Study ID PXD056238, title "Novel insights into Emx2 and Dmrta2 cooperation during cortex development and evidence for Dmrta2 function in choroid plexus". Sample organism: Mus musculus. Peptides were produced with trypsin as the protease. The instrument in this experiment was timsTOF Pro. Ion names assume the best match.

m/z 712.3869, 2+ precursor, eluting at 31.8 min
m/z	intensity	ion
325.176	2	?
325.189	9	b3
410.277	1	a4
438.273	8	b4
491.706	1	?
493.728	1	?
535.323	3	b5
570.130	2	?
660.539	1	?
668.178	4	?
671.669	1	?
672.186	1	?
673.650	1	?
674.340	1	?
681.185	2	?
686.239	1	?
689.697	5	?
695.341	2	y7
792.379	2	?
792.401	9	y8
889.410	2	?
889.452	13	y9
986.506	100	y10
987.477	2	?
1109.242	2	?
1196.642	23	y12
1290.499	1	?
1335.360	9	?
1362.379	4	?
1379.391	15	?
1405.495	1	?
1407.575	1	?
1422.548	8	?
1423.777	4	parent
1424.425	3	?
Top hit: NLPLPPPPPPRGGD (0.90)
Chemical formula: C65H102N18O18; Error: -1.9 ppm; Bonds covered: 6 of 13; Protein: Heterogeneous nuclear ribonucleoprotein K (Hnrnpk, P61979); Residues: 306-319; Species: Mus musculus; Observed mass: 1422.759 Da; Cleavage: one end was not made by the enzyme